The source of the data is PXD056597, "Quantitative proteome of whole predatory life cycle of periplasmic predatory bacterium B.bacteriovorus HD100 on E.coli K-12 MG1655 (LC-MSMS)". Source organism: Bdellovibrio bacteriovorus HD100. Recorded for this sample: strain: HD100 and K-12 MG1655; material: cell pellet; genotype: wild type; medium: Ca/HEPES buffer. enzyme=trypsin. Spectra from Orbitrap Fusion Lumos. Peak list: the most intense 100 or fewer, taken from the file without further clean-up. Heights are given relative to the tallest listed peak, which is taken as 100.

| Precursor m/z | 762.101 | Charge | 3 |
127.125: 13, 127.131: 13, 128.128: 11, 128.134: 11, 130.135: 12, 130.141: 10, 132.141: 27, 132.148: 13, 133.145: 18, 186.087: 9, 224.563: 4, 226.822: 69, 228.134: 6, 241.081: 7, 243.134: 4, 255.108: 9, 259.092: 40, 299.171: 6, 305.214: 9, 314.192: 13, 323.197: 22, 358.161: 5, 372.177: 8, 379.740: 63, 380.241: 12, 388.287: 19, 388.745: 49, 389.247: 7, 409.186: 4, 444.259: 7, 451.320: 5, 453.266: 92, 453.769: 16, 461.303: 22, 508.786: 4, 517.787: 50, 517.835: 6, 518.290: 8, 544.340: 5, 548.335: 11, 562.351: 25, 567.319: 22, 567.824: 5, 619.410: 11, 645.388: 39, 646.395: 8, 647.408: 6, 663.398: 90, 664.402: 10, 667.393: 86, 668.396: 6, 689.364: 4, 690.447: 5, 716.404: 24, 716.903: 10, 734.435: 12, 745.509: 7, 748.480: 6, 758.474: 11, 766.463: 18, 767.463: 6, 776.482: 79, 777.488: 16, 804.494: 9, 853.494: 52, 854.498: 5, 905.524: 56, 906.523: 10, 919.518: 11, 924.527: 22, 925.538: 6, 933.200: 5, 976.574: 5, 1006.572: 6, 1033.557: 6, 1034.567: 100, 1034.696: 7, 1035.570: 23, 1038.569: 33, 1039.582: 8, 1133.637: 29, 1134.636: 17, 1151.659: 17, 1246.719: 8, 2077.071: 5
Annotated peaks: 667.393 is y3, 766.463 is y4, 853.494 is y5, 924.527 is y6, 1038.569 is y7, 1151.659 is y8, 461.303 is b2, 562.351 is b3, 663.398 is b4, 776.482 is b5, 905.524 is b6, 1034.567 is b7, 1133.637 is b8, 1246.719 is b9, 544.340 is b3-H2O, 645.388 is b4-H2O, 758.474 is b5-H2O, 1006.572 is a7, 186.087 is internal NA, 228.134 is internal LN, 241.081 is internal EE-H2O, 243.134 is internal IE, 259.092 is internal EE, 299.171 is internal LNA, 358.161 is internal EEV, 372.177 is internal IEE, 548.335 is internal K(tmtpro)D, 619.410 is internal SVK(tmtpro), 647.408 is internal VK(tmtpro)D, 690.447 is internal ASVK(tmtpro), 734.435 is internal SVK(tmtpro)D, 305.214 is tag ion, 127.125 is reporter, 127.131 is reporter, 128.128 is reporter, 128.134 is reporter, 130.135 is reporter, 130.141 is reporter, 132.141 is reporter, 132.148 is reporter, 133.145 is reporter, 646.395 is b4-H2O 13C, 664.402 is b4 13C, 668.396 is y3 13C, 767.463 is y4 13C, 777.488 is b5 13C, 854.498 is y5 13C, 906.523 is b6 13C, 925.538 is y6 13C, 1035.570 is b7 13C, 1134.636 is b8 13C
Sequence: (tmtpro)-GVTTIEEVLNASVK(tmtpro)DT
How sure: very high, 99%
Monoisotopic mass: 2283.2819 Da | Matched intensity: 64% | Bond coverage: 12 of 15 | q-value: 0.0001 | Source protein: Type IV pilus biogenesis protein PilB (pilB, Q6MMW4) | Residues: 551-566 | Species: Bdellovibrio bacteriovorus